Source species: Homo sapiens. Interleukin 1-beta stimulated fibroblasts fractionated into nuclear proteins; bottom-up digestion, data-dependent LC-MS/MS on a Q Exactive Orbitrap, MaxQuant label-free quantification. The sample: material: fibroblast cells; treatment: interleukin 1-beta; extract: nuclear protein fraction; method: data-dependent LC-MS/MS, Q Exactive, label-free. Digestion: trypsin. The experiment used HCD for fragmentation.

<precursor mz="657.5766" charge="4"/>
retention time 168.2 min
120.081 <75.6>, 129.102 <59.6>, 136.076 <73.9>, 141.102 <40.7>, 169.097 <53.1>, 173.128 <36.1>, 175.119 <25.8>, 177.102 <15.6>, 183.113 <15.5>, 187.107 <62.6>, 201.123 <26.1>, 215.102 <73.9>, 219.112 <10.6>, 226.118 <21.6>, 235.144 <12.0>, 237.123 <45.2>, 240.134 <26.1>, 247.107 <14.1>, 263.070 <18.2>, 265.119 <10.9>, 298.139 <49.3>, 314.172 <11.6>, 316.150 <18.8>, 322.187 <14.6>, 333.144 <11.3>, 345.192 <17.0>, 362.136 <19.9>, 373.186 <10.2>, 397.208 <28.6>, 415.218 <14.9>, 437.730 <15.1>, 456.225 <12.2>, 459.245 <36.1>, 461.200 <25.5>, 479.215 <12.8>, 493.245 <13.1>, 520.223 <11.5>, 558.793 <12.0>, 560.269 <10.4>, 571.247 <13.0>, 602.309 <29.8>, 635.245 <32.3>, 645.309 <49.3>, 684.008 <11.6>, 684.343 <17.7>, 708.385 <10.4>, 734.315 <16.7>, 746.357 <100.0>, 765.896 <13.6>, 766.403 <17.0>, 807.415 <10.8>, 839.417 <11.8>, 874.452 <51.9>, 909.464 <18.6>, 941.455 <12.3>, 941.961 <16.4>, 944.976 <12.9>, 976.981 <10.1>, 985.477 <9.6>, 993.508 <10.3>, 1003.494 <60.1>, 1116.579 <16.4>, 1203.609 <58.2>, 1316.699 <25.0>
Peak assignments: 175.119 y1 | 322.187 y2 | 459.245 y3 | 645.309 y5 | 874.452 y7 | 437.730 y7++ | 1003.494 y8 | 1116.579 y9 | 558.793 y9++ | 1203.609 y10 | 602.309 y10++ | 1316.699 y11 | 708.385 y12++ | 765.896 y13++ | 839.417 y14++ | 976.981 y17++ | 684.008 y18+++ | 215.102 b2 | 314.172 b3 | 415.218 b4 | 985.477 y8-H2O | 493.245 y8-H2O++ | 807.415 y14-CH4SO++ | 944.976 y17-CH4SO++ | 397.208 b4-H2O | 560.269 b5-H2O | 187.107 a2 | 141.102 internal-PA-CO | 169.097 internal-PA | 173.128 internal-VT-CO | 183.113 internal-VT-H2O | 201.123 internal-VT | 226.118 internal-PAG | 237.123 internal-TY-CO | 247.107 internal-TY-H2O | 263.070 internal-M[Oxidation]D | 265.119 internal-TY | 298.139 internal-DVT-H2O | 316.150 internal-DVT | 362.136 internal-M[Oxidation]DV | 373.186 internal-PAGF | 479.215 internal-DVTY | 520.223 internal-PAGFM[Oxidation] | 635.245 internal-PAGFM[Oxidation]D | 120.081 imm F | 136.076 imm Y | 684.343 y18+++ 13C | 766.403 y13++ 13C
Match: VDVTYPAGFM[Oxidation]DVISIEKTGEHFR - firm
Theoretical neutral mass: 2626.2737 Da; Intensity explained: 78%; Bonds covered: 17 of 22; From protein: Small ribosomal subunit protein eS4, Y isoform 1 (RPS4Y1, P22090); Location: 78-100; Species: Homo sapiens